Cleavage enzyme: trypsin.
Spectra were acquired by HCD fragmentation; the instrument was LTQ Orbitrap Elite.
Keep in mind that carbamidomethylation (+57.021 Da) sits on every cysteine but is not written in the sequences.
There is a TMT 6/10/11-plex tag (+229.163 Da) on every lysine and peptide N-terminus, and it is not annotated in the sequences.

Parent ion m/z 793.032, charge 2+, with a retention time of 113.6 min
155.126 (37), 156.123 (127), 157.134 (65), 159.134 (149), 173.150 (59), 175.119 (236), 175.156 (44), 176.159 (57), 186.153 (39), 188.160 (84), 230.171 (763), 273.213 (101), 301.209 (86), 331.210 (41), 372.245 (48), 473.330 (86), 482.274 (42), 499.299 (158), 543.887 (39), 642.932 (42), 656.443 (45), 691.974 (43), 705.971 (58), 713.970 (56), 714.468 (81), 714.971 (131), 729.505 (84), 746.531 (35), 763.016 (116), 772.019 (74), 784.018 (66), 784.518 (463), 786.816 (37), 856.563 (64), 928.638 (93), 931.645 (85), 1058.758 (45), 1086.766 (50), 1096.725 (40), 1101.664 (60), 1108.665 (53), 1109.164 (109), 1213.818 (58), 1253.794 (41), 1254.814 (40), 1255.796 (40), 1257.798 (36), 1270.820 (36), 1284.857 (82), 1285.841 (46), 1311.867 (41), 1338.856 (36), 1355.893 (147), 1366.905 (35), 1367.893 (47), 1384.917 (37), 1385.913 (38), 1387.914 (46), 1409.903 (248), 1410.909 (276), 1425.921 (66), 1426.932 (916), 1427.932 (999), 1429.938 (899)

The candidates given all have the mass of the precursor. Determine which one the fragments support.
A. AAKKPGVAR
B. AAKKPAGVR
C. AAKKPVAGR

Answer: B
Match counts for b and y ions: 12 for A, 15 for B and 12 for C.

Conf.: secure
Labelled peaks:
  175.119 y1
  331.210 y3
  499.299 y5
  856.563 y6
  1213.818 y7
  1284.857 y8
  642.932 y8²⁺
  301.209 b1
  372.245 b2
  729.505 b3
  1086.766 b4
  543.887 b4²⁺
  1311.867 b7
  656.443 b7²⁺
  705.971 b8²⁺
  482.274 y5-NH3
  273.213 a1
  784.518 precursor-NH3²⁺
  230.171 intact tag